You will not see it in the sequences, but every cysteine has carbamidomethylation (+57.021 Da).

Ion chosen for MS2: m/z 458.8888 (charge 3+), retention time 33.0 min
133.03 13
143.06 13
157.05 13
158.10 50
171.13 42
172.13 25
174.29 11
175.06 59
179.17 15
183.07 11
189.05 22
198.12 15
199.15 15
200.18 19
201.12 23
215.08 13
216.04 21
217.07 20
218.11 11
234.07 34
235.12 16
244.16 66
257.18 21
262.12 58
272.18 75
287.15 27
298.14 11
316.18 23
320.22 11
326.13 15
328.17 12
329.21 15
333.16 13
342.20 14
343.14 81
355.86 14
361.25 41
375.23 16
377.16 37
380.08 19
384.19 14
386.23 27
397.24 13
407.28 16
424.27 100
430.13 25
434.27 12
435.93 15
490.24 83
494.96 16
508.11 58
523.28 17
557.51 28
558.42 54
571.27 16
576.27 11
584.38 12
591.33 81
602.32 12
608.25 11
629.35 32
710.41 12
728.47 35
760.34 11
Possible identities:
#1 CTVTNAHTISDR (confidence 0.99)
Modifications: only the fixed ones
Molecular formula: C54H91N19O21S
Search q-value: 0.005
Residues the ladder does not order: C1-T2, T4-N5, S10-D11
Fragment ions:
133.03	a1
175.06	y1
234.07	a2
262.12	b2
333.16	a3
343.14	b3-H2O
361.25	b3
377.16	y3
434.27	a4 or b8-H2O(2+)
490.24	y4
508.11	y9(2+)
557.51	y10(2+)
576.27	b5
591.33	y5
728.47	y6

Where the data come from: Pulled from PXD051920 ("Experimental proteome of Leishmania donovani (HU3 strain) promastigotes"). Organism: Leishmania donovani. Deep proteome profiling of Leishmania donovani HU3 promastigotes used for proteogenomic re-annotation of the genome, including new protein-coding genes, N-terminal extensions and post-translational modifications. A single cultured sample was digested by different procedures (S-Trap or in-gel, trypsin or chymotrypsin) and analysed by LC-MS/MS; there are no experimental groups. Digest: trypsin. Mass spectrometer: LTQ Orbitrap Velos. Fragment masses are of low resolution, good to about 0.5 m/z.